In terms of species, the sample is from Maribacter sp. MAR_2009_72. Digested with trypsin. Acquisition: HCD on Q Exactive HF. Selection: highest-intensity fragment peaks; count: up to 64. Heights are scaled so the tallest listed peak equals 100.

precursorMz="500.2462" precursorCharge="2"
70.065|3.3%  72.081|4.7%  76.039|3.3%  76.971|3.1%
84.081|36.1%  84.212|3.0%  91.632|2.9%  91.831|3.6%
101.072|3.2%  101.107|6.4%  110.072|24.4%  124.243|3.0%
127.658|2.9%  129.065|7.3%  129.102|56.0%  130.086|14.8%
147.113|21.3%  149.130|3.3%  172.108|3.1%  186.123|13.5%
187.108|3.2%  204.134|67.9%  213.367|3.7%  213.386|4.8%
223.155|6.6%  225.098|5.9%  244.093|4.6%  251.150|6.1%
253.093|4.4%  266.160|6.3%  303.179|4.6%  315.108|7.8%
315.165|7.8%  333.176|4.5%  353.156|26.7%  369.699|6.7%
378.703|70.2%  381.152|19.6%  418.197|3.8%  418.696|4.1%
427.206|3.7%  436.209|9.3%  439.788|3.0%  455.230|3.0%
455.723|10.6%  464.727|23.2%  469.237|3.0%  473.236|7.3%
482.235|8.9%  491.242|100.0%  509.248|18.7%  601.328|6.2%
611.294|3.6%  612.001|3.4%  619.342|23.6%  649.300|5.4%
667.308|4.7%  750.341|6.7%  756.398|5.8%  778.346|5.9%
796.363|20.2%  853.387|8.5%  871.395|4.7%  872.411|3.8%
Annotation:
- 84.081: K-NH3 immonium
- 101.072: a2
- 101.107: K immonium
- 110.072: H immonium
- 129.065: b2
- 129.102: y1-H2O
- 130.086: y1-NH3
- 147.113: y1
- 186.123: y2-H2O
- 187.108: y2-NH3
- 204.134: y2
- 225.098: DH-CO internal
- 244.093: b3
- 253.093: DH internal
- 266.160: HK internal
- 315.165: y3-H2O
- 333.176: y3
- 353.156: a4
- 369.699: y7-H2O(2+)
- 378.703: y7(2+)
- 381.152: b4
- 427.206: y8-H2O(2+)
- 436.209: y8(2+)
- 455.723: y9-H2O(2+)
- 464.727: y9(2+)
- 473.236: y5-H2O
- 491.242: y5
- 509.248: b5
- 601.328: y6-H2O
- 619.342: y6
- 649.300: b7-H2O
- 667.308: b7
- 756.398: y7
- 778.346: b8-H2O
- 796.363: b8
- 853.387: b9
Best hit: AGDHKGTEGK
Chance of being right: 99%
Other candidates: -
Precursor mass error: -0.3 ppm; Backbone bonds with an ion: 8 of 9; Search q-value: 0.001; Precursor neutral mass: 998.478 Da; Specificity: one end was not made by the enzyme; Stretches of unproven order: G6-T7